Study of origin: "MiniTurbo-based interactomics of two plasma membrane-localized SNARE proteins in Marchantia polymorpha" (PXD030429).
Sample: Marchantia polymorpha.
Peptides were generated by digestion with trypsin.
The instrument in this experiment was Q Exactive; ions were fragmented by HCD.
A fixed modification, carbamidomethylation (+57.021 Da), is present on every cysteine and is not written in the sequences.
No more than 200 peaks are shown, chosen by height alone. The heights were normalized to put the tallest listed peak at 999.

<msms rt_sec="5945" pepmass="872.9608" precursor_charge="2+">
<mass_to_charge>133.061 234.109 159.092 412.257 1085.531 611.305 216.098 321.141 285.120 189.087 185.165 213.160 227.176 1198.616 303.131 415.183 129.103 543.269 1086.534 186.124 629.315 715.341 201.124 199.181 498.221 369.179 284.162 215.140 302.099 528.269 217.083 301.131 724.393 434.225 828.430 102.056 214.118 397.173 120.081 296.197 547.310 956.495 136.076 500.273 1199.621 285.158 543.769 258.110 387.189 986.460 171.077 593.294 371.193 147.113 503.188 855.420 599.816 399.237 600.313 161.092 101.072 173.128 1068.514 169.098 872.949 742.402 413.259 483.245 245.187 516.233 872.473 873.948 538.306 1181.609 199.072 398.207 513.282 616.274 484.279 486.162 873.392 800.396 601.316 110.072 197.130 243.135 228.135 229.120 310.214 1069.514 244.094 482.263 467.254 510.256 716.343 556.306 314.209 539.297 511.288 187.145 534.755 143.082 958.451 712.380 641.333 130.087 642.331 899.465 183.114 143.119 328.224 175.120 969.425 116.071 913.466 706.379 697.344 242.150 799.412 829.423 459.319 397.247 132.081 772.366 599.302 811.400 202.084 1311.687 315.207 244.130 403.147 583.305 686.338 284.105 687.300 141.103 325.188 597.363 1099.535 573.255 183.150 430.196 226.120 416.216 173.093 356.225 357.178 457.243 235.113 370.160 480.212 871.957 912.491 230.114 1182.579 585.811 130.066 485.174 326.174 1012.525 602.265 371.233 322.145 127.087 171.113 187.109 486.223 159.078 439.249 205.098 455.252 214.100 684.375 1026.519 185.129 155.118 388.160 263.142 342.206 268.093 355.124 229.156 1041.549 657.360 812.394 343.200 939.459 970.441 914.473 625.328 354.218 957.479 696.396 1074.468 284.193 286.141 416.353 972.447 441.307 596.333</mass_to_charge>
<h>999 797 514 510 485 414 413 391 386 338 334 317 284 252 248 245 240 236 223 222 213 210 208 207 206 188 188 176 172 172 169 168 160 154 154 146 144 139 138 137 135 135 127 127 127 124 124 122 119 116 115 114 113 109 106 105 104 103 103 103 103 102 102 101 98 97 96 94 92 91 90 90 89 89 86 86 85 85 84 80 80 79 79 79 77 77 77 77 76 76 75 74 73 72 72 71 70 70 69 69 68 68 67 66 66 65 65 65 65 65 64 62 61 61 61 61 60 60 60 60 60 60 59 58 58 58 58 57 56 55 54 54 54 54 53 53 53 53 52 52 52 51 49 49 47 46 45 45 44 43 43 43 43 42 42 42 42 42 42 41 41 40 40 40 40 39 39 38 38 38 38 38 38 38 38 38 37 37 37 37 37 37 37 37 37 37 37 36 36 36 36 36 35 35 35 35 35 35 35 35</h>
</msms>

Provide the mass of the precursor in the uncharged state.
(m/z − 1.00728) × 2 = 1743.907 Da.

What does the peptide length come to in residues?
Residue count: 15.

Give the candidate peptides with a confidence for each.
IVWNSDIQEIILSTN (0.99)

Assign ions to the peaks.
133.061 -> y1, 234.109 -> y2, 321.141 -> y3, 434.225 -> y4, 547.310 -> y5, 213.160 -> b2, 399.237 -> b3, 513.282 -> b4, 715.341 -> b6, 828.430 -> b7, 956.495 -> b8, 1085.531 -> b9, 1198.616 -> b10, 1311.687 -> b11, 216.098 -> y2-H2O, 217.083 -> y2-NH3, 303.131 -> y3-H2O, 416.216 -> y4-H2O, 811.400 -> b7-NH3, 939.459 -> b8-NH3, 1068.514 -> b9-NH3, 185.165 -> a2, 296.197 -> int. ILS-H2O, 314.209 -> int. ILS, 357.178 -> int. DIQ, 371.193 -> int. IQE, 388.160 -> int. WNS, 430.196 -> int. NSDI, 484.279 -> int. IQEI, 486.223 -> int. DIQE, 503.188 -> int. WNSD, 101.072 -> Imm-Q, 102.056 -> Imm-E, 159.092 -> Imm-W, 235.113 -> y2 iso1, 322.145 -> y3 iso1, 716.343 -> b6 iso1, 1069.514 -> b9-NH3 iso1, 1086.534 -> b9 iso1, 1199.621 -> b10 iso1